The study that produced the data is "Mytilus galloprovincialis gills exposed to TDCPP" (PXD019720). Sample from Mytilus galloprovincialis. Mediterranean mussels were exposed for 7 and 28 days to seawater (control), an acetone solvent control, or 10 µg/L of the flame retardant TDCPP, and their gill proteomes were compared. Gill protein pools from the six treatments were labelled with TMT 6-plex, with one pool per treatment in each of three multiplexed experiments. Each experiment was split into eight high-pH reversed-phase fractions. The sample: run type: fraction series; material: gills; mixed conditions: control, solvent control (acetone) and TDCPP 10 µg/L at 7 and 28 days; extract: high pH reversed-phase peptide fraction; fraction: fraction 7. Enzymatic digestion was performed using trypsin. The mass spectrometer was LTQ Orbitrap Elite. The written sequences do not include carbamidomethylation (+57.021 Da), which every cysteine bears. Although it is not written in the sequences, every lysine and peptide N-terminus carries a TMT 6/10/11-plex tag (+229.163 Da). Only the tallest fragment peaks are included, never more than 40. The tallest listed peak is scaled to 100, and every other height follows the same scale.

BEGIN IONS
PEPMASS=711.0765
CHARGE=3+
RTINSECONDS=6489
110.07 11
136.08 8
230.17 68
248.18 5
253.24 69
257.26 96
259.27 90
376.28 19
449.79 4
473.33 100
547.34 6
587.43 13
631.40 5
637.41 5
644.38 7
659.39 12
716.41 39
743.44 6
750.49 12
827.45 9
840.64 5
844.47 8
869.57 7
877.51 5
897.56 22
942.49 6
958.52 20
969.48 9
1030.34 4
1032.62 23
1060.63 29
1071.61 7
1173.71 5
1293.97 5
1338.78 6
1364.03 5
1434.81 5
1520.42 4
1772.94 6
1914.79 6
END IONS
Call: KYFYINQGGEPK - confident
Mods: only the fixed ones; Precursor mass error: -0.3 ppm; Share of listed intensity explained: 53%; Backbone bonds with an ion: 10 of 11; Protein match: Myosin I (MGAL_10B026150, A0A8B6BZN5); Precursor neutral mass: 2130.208 Da; Order not shown by the fragments: G9-E10
Fragment assignments:
136.08  imm Y
230.17  intact tag
376.28  y1+
473.33  y2+
587.43  b1+
644.38  b6++
659.39  y4+
716.41  y5+
750.49  b2+
827.45  y6-NH3+
844.47  y6+
869.57  a3+
897.56  b3+
958.52  y7+
1032.62  a4+
1060.63  b4+
1071.61  y8+
1173.71  b5+